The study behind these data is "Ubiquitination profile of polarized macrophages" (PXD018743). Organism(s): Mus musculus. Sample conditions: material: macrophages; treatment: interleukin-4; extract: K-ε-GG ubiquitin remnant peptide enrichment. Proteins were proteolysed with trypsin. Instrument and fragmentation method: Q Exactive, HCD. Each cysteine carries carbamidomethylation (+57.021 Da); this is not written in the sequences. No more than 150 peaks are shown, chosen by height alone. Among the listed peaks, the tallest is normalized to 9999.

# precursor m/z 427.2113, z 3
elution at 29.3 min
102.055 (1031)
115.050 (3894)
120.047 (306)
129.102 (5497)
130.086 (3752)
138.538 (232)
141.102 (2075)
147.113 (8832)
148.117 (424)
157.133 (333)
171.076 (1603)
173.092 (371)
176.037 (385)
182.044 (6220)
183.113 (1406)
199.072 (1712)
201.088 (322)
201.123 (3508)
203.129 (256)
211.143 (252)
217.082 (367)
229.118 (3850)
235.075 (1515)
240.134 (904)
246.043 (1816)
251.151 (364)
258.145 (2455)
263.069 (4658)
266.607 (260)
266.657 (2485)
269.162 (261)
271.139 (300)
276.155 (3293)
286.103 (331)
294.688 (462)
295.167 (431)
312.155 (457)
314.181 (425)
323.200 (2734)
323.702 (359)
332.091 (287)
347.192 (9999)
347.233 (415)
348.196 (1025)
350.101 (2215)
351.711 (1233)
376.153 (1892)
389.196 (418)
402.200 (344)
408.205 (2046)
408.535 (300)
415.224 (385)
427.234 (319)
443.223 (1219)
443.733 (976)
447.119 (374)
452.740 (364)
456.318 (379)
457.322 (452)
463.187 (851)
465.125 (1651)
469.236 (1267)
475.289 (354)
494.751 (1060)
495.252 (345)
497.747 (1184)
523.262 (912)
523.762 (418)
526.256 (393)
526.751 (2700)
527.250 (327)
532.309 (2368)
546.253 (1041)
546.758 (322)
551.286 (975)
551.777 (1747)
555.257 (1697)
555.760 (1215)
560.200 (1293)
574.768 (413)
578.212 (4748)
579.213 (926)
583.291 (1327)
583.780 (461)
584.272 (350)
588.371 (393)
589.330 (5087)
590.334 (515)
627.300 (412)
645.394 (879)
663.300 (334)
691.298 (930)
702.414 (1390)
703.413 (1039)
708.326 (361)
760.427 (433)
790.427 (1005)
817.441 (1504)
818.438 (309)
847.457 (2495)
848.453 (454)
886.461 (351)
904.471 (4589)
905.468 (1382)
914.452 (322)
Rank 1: LDM[Oxidation]SDLK[GG]AEK - 99%
Modifications: oxidation on M3 and a diglycine remnant of ubiquitin on K7
Calculated monoisotopic mass: 1278.6126 Da
Mass error: -0.4 ppm
Bonds covered: 8 of 9
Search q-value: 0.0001
Precursor neutral mass: 1278.612 Da
Order not shown by the fragments: L1-D2
Fragment assignments: Imm-E (102.055) | y1-H2O (129.102) | y1-NH3 (130.086) | y1 (147.113) | y1 M+1 (148.117) | int AE-CO (173.092) | int AE (201.088) | a2 (201.123) | b2 (229.118) | int M[Oxidation]S (235.075) | y2-H2O (258.145) | int DM[Oxidation] (263.069) | y2 (276.155) | y4(2+) (295.167) | b3-CH4SO (312.155) | int K[GG]A (314.181) | int DM[Oxidation]S-H2O (332.091) | y3 (347.192) | y3 M+1 (348.196) | int DM[Oxidation]S (350.101) | y5(2+) (351.711) | b3 (376.153) | int K[GG]AE (443.223) | y7-H2O(2+) (443.733) | y7(2+) (452.740) | b4 (463.187) | int DM[Oxidation]SD (465.125) | y8(2+) (526.256) | b5-H2O (560.200) | y9-H2O(2+) (574.768) | b5 (578.212) | b5 M+1 (579.213) | y4 (589.330) | y4 M+1 (590.334) | b6-CH4SO (627.300) | a6 (663.300) | b6 (691.298) | y5 (702.414) | y5 M+1 (703.413) | y6 (817.441) | y6 M+1 (818.438) | y7-H2O (886.461) | y7 (904.471) | y7 M+1 (905.468)